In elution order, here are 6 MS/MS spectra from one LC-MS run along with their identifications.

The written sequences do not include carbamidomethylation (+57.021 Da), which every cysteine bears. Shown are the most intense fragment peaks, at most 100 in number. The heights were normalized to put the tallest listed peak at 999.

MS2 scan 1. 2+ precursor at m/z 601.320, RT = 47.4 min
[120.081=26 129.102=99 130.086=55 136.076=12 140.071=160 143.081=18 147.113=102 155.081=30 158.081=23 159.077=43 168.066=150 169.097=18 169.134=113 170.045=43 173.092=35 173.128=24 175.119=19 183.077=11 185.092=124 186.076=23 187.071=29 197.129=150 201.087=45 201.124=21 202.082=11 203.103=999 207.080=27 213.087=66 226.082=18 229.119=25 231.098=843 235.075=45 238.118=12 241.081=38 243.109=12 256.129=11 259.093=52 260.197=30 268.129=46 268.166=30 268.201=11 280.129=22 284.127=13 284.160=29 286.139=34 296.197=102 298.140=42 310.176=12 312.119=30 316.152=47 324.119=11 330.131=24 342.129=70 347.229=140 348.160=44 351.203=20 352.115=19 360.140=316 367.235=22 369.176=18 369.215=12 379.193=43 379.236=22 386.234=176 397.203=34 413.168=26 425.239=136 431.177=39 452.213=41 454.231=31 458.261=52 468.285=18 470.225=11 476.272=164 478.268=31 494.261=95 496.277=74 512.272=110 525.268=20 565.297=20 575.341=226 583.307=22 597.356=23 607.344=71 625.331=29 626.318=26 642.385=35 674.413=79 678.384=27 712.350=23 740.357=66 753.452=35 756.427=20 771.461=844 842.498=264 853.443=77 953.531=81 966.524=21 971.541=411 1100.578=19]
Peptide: TEEAPVVESIK [0.99]
Protein: Cytochrome c oxidase subunit 6b-1 (A0A3Q7G500)
Fragment matches:
129.102 → y1-H2O
130.086 → y1-NH3
147.113 → y1
169.097 → internal AP
169.134 → internal PV-CO
173.092 → internal EA-CO
173.128 → internal SI-CO
183.077 → internal EA-H2O
197.129 → internal PV
201.087 → internal EA
201.124 → internal SI
203.103 → a2
213.087 → b2-H2O
229.119 → internal VE
231.098 → b2
241.081 → internal EE-H2O
259.093 → internal EE
260.197 → y2
268.166 → internal APV
280.129 → internal EAP-H2O
296.197 → internal PVV
298.140 → internal EAP
312.119 → internal EEA-H2O
316.152 → internal VES
330.131 → internal EEA
342.129 → b3-H2O
347.229 → y3
360.140 → b3
367.235 → internal APVV
386.234 → y7 2+
413.168 → b4-H2O
425.239 → internal PVVE
431.177 → b4
458.261 → y4-H2O
476.272 → y4
512.272 → internal PVVES
575.341 → y5
674.413 → y6
753.452 → y7-H2O
771.461 → y7
842.498 → y8
953.531 → y9-H2O
971.541 → y9
1100.578 → y10

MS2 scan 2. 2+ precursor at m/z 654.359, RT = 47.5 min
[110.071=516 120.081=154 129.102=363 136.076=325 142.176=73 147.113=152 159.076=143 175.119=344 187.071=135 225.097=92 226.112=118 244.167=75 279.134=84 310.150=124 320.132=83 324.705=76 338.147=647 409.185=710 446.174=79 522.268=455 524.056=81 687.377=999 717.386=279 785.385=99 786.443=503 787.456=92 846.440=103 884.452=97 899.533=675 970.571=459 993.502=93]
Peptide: (+42.01)-ASHALVPAAATTR [0.90]
Protein: Uncharacterized protein (A0A3Q7FR78)
Fragment matches:
110.071 → H immonium
175.119 → y1
225.097 → internal SH
310.150 → a3
320.132 → b3-H2O
338.147 → b3
409.185 → b4
522.268 → b5
687.377 → y7
786.443 → y8
899.533 → y9
970.571 → y10

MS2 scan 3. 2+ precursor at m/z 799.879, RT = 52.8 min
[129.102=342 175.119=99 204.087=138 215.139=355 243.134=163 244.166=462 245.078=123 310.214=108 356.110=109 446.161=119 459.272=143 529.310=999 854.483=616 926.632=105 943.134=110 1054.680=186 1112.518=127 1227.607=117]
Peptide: IEEDEEPIDPSIGR [0.90]
Protein: CYTH domain-containing protein (A0A3Q7HT71)
Fragment matches:
175.119 → y1
215.139 → a2
243.134 → b2
245.078 → internal ED
529.310 → y5
854.483 → y8
1227.607 → y11

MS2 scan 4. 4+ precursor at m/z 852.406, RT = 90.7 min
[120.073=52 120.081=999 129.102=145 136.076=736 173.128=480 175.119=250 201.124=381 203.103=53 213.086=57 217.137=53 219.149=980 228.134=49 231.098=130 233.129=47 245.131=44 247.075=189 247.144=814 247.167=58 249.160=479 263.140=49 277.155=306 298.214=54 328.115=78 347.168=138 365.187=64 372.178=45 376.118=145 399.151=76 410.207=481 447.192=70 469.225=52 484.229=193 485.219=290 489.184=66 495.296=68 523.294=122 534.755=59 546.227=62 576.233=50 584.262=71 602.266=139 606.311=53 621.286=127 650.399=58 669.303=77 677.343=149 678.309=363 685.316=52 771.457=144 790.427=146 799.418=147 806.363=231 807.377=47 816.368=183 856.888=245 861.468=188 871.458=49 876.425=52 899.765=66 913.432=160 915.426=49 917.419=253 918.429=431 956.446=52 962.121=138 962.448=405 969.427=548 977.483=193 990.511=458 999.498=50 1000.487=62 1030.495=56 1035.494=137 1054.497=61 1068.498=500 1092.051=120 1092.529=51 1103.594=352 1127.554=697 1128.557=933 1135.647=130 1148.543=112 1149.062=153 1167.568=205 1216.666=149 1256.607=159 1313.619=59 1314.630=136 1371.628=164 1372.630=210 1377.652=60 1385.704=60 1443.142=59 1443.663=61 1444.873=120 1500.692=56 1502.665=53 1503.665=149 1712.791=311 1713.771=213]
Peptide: FVYLMGADDVNLDKLPDDAFVVYQGHHGDR [0.99]
Protein: NADH dehydrogenase [ubiquinone] iron-sulfur protein 1, mitochondrial (LOC101263481, A0A3Q7JJ90)
Fragment matches:
120.081 → F immonium
136.076 → Y immonium
175.119 → y1
213.086 → internal PD
217.137 → internal LM-CO
219.149 → a2
228.134 → internal NL
245.131 → internal LM
247.144 → b2
249.160 → internal YL-CO
263.140 → internal VY
277.155 → internal YL
328.115 → internal PDD
347.168 → y3
399.151 → internal PDDA
410.207 → b3
484.229 → y4
485.219 → y8 2+
495.296 → a4
523.294 → b4
534.755 → y9 2+
621.286 → y5
678.309 → y6
806.363 → y7
856.888 → y15 2+
913.432 → y16 2+
918.429 → y25 3+
962.121 → y26 3+
962.448 → y26 3+ isotope
969.427 → y8
977.483 → y17 2+
1068.498 → y9
1148.543 → y20 2+
1167.568 → y10
1314.630 → y11
1500.692 → y13
1712.791 → y15
Probably co-isolated: SIMDEPITFAEMYR (2+, m/z 851.89): b2 201.124, b4 447.192, y3 469.225, b5 576.233, y5 669.303, y6 816.368, y7 917.419, y9 1127.554, y10 1256.607, y11 1371.628, y12 1502.665

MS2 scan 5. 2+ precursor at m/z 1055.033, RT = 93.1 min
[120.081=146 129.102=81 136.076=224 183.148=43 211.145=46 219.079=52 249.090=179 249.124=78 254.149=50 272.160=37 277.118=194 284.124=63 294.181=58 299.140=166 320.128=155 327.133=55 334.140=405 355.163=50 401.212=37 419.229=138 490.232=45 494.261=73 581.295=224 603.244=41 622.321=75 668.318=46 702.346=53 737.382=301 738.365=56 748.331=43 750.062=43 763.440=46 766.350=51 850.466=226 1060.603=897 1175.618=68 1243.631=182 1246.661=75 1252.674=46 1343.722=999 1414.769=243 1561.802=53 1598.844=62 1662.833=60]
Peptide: FEGITM(+15.99)APADPILGVSEAFK [0.99]
Protein: Aspartate aminotransferase (LOC101261642, A0A3Q7HNA9)
Fragment matches:
120.081 → F immonium
129.102 → y1-H2O
183.148 → internal PI-CO
211.145 → internal PI
219.079 → internal M(+15.99)A
249.090 → internal TM(+15.99)
249.124 → a2
254.149 → internal GIT-H2O
272.160 → internal GIT
277.118 → b2
284.124 → internal PAD
294.181 → y2
320.128 → internal TM(+15.99)A
334.140 → b3
355.163 → internal APAD
494.261 → y4
581.295 → y5
702.346 → b7-CH4SO
737.382 → y7
748.331 → b7-H2O
766.350 → b7
850.466 → y8
1060.603 → y10
1246.661 → y12
1343.722 → y13
1414.769 → y14
1561.802 → y15
1598.844 → y16-CH4SO
1662.833 → y16

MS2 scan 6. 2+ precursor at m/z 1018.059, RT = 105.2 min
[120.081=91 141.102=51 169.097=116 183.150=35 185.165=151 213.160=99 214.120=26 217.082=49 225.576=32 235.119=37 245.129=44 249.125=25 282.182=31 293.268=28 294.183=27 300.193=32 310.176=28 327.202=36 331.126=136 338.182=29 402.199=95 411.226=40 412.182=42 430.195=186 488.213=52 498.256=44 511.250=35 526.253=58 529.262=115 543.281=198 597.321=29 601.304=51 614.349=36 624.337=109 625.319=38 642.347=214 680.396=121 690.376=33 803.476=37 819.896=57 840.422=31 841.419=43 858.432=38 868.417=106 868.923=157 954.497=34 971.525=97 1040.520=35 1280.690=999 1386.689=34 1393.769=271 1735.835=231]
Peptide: VISENVIPFNEIGSLIYK [0.90]
Protein: Eukaryotic translation initiation factor 4G (LOC101248714, A0A3Q7EJS6)
Fragment matches:
120.081 → F immonium
185.165 → a2
213.160 → b2
214.120 → internal NV
217.082 → internal SE
245.129 → internal PF
282.182 → b3-H2O
300.193 → b3
310.176 → y2
327.202 → internal NVI
331.126 → internal SEN
411.226 → b4-H2O
430.195 → internal SENV
488.213 → internal PFNE
526.253 → b5-NH3
543.281 → b5
614.349 → a6
624.337 → b6-H2O
625.319 → b6-NH3
642.347 → b6
680.396 → y6
1280.690 → y11
1393.769 → y12

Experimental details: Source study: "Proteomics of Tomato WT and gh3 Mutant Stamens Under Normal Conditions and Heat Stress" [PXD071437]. The origin of the sample is Solanum lycopersicum. Sample conditions: strain: Micro-Tom; material: stamens from 10 mm floral buds. The enzyme used for digestion was trypsin. The instrument was Q Exactive.